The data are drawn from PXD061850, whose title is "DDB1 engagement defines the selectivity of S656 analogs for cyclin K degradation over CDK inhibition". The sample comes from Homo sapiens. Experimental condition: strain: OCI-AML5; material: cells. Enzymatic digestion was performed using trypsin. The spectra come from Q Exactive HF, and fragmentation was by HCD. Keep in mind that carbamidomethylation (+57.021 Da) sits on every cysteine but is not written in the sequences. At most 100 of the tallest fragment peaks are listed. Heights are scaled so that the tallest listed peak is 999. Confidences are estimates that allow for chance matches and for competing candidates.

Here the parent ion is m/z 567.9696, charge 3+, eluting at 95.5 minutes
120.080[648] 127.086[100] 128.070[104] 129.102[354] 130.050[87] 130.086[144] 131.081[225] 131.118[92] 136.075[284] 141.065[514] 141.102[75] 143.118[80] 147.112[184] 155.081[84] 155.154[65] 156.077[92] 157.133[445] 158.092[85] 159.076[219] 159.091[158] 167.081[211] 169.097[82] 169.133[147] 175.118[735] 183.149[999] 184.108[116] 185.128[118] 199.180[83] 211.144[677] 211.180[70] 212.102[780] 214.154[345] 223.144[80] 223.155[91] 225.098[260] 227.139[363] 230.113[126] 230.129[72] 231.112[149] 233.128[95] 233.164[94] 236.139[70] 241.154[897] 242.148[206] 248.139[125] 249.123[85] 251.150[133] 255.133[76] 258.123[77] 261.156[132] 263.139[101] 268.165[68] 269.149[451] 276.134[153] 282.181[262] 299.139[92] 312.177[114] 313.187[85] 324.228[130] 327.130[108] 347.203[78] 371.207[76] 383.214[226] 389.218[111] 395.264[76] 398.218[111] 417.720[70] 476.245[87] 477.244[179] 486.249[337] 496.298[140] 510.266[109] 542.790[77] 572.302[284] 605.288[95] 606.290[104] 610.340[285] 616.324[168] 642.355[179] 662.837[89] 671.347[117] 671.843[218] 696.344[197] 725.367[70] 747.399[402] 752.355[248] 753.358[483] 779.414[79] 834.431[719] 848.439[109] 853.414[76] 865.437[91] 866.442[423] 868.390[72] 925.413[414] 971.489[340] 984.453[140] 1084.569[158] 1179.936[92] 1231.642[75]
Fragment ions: 120.080 [imm. F] | 131.081 [a2] | 141.065 [b2-H2O] | 158.092 [y1-NH3] | 159.076 [b2] | 175.118 [y1] | 212.102 [b3-H2O] | 230.113 [b3] | 312.177 [y2] | 313.187 [int(AIQ)] | 383.214 [y3] | 389.218 [int(IQF)] | 398.218 [int(FLH)] | 417.720 [y7++] | 477.244 [y8-H2O++] | 486.249 [y8++] | 496.298 [y4] | 542.790 [y9++] | 610.340 [y5] | 616.324 [y10++] | 671.347 [y11-H2O++] | 671.843 [y11-NH3++] | 747.399 [y6] | 834.431 [y7] | 971.489 [y8] | 1084.569 [y9] | 1231.642 [y10]
Proposed peptide: GTAIQFLHSHNIAHR, high, 99%
Formula: C75H116N26O20
Matched intensity: 35%
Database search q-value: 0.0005
Termini: one end was not made by the enzyme